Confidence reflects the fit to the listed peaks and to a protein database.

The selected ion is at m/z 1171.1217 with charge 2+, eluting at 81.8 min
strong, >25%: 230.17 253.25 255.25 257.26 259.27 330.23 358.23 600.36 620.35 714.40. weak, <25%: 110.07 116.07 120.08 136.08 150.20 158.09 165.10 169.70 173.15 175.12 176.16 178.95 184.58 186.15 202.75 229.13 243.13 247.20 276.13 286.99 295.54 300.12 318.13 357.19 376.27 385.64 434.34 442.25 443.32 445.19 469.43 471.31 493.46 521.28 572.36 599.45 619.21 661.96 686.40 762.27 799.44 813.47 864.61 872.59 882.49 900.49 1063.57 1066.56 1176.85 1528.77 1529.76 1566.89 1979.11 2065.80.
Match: (tmt)-QLENVSYLTSELDVFQAR (near certain, 99%)
Modifications: a TMT 6/10/11-plex tag on the N-terminus; Formula: C101[13C]4H166N25[15N]O34; Theoretical neutral mass: 2340.2164 Da; Precursor error: +5.3 ppm; Matched intensity: 56%; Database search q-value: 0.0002; Organism: Pisum sativum; Precursor neutral mass: 2340.229 Da
Matched peaks: 175.12 -> y_1 +R, 521.28 -> y_4 +FQA, 620.35 -> y_5 +V, 1528.77 -> y_13, 358.23 -> b_1 +(tmt)-Q, 471.31 -> b_2 +L, 600.36 -> b_3 +E, 714.40 -> b_4 +N, 813.47 -> b_5 +V, 900.49 -> b_6 +S, 1063.57 -> b_7 +Y, 158.09 -> y_1-NH3, 229.13 -> y_2-NH3, 357.19 -> y_3-NH3, 882.49 -> b_6-H2O, 330.23 -> a_1, 443.32 -> a_2, 572.36 -> a_3, 686.40 -> a_4, 243.13 -> internal LE, 276.13 -> internal FQ, 300.12 -> internal TSE-H2O, 318.13 -> internal TSE, 445.19 -> internal SELD, 120.08 -> imm(F), 136.08 -> imm(Y), 230.17 -> whole tag

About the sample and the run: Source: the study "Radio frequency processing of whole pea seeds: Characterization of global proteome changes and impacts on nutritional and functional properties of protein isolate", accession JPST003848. Biological source: Lathyrus oleraceus subsp. oleraceus. Digestion enzyme: trypsin. MS/MS acquired on Q Exactive.